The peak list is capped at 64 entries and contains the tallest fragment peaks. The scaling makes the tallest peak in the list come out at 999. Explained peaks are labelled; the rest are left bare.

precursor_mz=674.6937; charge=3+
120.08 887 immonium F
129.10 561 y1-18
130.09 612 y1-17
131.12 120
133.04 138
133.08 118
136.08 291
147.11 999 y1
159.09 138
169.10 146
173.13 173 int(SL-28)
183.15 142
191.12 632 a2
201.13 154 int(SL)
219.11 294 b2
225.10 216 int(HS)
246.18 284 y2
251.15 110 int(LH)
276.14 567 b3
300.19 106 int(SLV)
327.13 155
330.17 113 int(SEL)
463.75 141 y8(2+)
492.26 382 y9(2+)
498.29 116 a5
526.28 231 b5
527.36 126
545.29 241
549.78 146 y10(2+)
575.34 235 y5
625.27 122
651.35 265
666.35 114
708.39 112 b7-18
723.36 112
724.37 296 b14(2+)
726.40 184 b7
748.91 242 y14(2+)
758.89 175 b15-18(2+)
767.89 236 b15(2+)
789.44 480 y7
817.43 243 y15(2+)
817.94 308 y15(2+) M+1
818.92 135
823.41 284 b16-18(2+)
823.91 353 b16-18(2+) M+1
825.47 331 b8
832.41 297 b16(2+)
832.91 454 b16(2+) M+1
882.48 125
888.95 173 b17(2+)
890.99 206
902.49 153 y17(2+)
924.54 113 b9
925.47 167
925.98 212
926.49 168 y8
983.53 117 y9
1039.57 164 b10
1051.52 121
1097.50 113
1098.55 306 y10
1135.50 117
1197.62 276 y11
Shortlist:
- AFGLHSLVVDGHDVSELVK	99%
Molecular formula: C91H144N24O28
From protein: transketolase (LOC113499721, A0A7E5W6G7)
Residues: 205-223
Protein's organism: Trichoplusia ni
Neutral mass: 2021.059 Da

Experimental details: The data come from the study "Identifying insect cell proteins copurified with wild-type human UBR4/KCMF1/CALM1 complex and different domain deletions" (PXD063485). Species sampled: Trichoplusia ni. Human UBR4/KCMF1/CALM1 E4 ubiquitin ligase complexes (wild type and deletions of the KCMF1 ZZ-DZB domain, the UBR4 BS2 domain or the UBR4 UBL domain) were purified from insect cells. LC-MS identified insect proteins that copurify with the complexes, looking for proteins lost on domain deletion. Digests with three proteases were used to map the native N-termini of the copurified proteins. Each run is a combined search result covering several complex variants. Conditions of this sample: strain: High Five cells; material: purified recombinant human UBR4/KCMF1/CALM1 complex with copurified insect proteins; extract: HisTrap affinity and size-exclusion purification. Enzymatic digestion was performed using trypsin. The mass spectrometer used was Orbitrap Exploris 480, with HCD as the fragmentation method.